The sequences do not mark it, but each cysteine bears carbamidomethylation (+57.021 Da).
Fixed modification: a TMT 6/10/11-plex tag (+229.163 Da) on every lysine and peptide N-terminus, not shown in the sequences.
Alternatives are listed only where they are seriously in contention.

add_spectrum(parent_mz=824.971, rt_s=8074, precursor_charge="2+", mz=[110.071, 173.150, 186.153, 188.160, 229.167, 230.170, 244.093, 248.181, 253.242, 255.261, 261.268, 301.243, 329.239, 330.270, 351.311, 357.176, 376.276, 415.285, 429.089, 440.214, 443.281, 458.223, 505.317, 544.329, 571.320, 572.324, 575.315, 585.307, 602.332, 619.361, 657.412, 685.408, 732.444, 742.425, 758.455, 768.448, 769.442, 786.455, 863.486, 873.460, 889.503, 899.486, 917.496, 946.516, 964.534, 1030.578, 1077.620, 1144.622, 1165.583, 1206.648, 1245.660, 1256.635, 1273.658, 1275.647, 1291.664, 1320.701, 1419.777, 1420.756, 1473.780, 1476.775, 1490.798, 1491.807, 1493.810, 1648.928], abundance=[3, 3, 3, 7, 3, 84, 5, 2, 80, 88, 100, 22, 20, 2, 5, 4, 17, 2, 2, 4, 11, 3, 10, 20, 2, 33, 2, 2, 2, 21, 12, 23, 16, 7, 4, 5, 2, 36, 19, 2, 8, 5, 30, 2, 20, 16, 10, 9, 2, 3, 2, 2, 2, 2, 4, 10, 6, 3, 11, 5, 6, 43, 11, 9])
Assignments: y1 (376.276); y2 (505.317); y3 (619.361); y4 (732.444); y5 (863.486); y6 (964.534); y7 (1077.620); y8 (1206.648); y9 (1320.701); b1 (329.239); b2 (443.281); b3 (572.324); b4 (685.408); b5 (786.455); b6 (917.496); b7 (1030.578); b8 (1144.622); b9 (1273.658); y3-NH3 (602.332); y6-H2O (946.516); b5-H2O (768.448); b6-H2O (899.486); b9-NH3 (1256.635); a1 (301.243); a2 (415.285); a3 (544.329); a4 (657.412); a6 (889.503); parent (1648.928); internal NE (244.093); internal NEL (357.176); internal NELT (458.223); cleaved tag (230.170)
Sequence: VNELTMLNEK
Posterior probability: 0.99
Modified residues: only the fixed ones; Calculated mass: 1647.9271 Da; Bonds covered: 9 of 9; Protein's organism: Mytilus galloprovincialis; Order not shown by the fragments: none

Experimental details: Origin (species): Mytilus galloprovincialis. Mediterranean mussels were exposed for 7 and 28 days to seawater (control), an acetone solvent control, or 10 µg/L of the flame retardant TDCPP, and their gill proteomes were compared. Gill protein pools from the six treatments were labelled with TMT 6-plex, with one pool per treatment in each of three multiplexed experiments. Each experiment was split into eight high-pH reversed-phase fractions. Recorded for this sample: run type: fraction series; material: gills; mixed conditions: control, solvent control (acetone) and TDCPP 10 µg/L at 7 and 28 days; extract: high pH reversed-phase peptide fraction; fraction: fraction 5. Proteins were digested with trypsin. Spectrometer: LTQ Orbitrap Elite.